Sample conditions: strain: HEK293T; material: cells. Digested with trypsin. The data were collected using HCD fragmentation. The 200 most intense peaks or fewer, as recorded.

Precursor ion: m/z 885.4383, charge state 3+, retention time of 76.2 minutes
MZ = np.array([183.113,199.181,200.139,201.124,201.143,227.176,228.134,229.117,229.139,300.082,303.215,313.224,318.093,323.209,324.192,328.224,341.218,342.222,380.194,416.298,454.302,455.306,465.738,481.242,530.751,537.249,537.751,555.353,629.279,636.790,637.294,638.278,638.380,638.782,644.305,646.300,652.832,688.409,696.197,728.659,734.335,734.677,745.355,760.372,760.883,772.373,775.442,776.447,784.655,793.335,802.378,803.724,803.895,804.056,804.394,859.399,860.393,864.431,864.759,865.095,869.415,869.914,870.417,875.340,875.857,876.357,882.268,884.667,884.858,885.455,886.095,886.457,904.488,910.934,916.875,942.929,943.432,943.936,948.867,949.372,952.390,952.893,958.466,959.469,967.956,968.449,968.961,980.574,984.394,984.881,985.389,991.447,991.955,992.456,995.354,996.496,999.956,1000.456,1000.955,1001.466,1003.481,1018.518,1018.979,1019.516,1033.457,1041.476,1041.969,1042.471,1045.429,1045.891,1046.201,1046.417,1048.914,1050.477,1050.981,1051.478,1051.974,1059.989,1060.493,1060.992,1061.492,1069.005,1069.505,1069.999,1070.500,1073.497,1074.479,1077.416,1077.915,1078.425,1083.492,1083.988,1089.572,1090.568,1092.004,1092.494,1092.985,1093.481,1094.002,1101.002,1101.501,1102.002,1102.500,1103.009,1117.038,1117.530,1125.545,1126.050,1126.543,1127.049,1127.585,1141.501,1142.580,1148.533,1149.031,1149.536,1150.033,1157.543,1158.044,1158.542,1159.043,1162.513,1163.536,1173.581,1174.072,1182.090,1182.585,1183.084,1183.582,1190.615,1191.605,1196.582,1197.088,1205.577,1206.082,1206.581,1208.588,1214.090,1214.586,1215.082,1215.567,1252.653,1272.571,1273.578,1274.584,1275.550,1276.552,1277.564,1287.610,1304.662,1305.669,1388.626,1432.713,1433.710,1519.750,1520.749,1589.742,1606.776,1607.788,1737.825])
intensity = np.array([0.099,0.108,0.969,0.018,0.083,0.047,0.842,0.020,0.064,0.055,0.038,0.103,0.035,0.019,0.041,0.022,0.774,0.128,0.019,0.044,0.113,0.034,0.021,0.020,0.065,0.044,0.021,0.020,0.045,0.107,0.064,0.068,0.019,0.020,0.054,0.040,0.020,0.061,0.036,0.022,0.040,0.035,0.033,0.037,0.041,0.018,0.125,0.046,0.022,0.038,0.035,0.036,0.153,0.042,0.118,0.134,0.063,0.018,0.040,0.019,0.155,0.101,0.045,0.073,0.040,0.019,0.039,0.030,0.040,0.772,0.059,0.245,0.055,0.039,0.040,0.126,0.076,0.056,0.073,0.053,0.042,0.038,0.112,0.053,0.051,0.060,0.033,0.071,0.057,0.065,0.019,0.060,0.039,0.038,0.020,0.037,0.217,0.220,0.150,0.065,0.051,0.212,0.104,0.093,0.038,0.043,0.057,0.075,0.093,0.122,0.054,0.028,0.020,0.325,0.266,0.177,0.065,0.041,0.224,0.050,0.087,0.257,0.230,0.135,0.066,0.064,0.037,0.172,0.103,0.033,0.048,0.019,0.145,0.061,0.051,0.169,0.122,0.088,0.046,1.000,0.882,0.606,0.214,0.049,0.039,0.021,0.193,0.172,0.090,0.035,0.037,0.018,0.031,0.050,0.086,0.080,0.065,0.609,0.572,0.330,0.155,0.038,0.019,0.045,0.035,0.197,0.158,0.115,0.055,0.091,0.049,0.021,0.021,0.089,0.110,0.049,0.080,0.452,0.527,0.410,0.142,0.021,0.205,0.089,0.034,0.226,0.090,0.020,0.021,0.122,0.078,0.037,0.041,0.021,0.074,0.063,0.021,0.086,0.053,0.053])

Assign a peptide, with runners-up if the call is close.
NILITTNM[Oxidation]MSSQNTANESSNALKR - 98%

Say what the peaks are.
303.22 [y2], 416.30 [y3], 688.41 [y6], 775.44 [y7], 904.49 [y8], 1018.52 [y9], 1089.57 [y10], 1190.62 [y11], 1304.66 [y12], 652.83 [y12^2+], 1432.71 [y13], 1519.75 [y14], 760.37 [y14^2+], 1606.78 [y15], 803.90 [y15^2+], 1737.83 [y16], 869.42 [y16^2+], 942.93 [y17^2+], 999.96 [y18^2+], 1050.48 [y19^2+], 1101.00 [y20^2+], 1157.54 [y21^2+], 1214.09 [y22^2+], 228.13 [b2], 341.22 [b3], 454.30 [b4], 555.35 [b5], 1173.58 [y11-NH3], 1589.74 [y15-NH3], 910.93 [y17-CH4SO^2+], 967.96 [y18-CH4SO^2+], 991.45 [y18-NH3^2+], 1041.48 [y19-H2O^2+], 1069.01 [y20-CH4SO^2+], 1092.00 [y20-H2O^2+], 1092.49 [y20-NH3^2+], 1125.55 [y21-CH4SO^2+], 1148.53 [y21-H2O^2+], 1149.03 [y21-NH3^2+], 1182.09 [y22-CH4SO^2+], 323.21 [b3-H2O], 324.19 [b3-NH3], 638.38 [b6-H2O], 200.14 [a2], 313.22 [a3], 199.18 [IL-CO internal], 227.18 [IL internal], 328.22 [LIT internal], 201.14 [a2 13C], 229.14 [b2 13C], 342.22 [b3 13C], 455.31 [b4 13C], 776.45 [y7 13C], 804.39 [y15^2+ 13C], 869.91 [y16^2+ 13C], 870.42 [y16^2+ 13C2], 943.43 [y17^2+ 13C], 943.94 [y17^2+ 13C2], 991.96 [y18-NH3^2+ 13C], 992.46 [y18-NH3^2+ 13C2], 1000.46 [y18^2+ 13C], 1000.96 [y18^2+ 13C2], 1019.52 [y9 13C], 1041.97 [y19-H2O^2+ 13C], 1042.47 [y19-H2O^2+ 13C2], 1050.98 [y19^2+ 13C], 1051.48 [y19^2+ 13C2], 1051.97 [y19^2+ 13C3], 1069.51 [y20-CH4SO^2+ 13C], 1070.00 [y20-CH4SO^2+ 13C2], 1070.50 [y20-CH4SO^2+ 13C3], 1090.57 [y10 13C], 1101.50 [y20^2+ 13C], 1102.00 [y20^2+ 13C2], 1102.50 [y20^2+ 13C3], 1126.05 [y21-CH4SO^2+ 13C], 1126.54 [y21-CH4SO^2+ 13C2], 1127.05 [y21-CH4SO^2+ 13C3], 1149.54 [y21-NH3^2+ 13C], 1150.03 [y21-NH3^2+ 13C2], 1158.04 [y21^2+ 13C], 1158.54 [y21^2+ 13C2], 1159.04 [y21^2+ 13C3], 1182.59 [y22-CH4SO^2+ 13C], 1183.08 [y22-CH4SO^2+ 13C2], 1183.58 [y22-CH4SO^2+ 13C3], 1214.59 [y22^2+ 13C], 1215.08 [y22^2+ 13C2], 1305.67 [y12 13C], 1433.71 [y13 13C], 1520.75 [y14 13C], 1607.79 [y15 13C]

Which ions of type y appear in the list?
y2, y3, y6, y7, y8, y9, y10, y11, y12, y13, y14, y15, y16, y17, y18, y19, y20, y21 and y22.

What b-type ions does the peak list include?
b2, b3, b4 and b5.

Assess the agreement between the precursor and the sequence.
The error is +4.9 ppm relative to the theoretical m/z of 885.4339.